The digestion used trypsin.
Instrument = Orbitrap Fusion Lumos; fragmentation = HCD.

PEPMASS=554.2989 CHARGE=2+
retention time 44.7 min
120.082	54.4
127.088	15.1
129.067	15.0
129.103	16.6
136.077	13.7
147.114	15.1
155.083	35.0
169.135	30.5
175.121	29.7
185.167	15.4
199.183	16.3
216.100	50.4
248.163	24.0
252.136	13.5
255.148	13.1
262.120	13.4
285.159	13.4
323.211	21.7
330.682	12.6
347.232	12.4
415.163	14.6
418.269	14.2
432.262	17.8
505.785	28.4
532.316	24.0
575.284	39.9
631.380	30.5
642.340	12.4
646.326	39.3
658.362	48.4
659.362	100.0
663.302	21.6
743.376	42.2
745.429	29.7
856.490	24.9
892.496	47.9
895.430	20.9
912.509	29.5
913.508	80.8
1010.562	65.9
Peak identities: 147.114 = y1, 248.163 = y2, 347.232 = y3, 418.269 = y4, 532.316 = y5, 631.380 = y6, 745.429 = y7, 892.496 = y8, 216.100 = b2, 129.103 = y1-H2O, 285.159 = int VNA, 120.082 = immonium F
Candidate: TNFNVNAVTK, 0.99
Calculated mass: 1106.5720 Da; Error: +10.1 ppm; Measured neutral mass: 1106.583 Da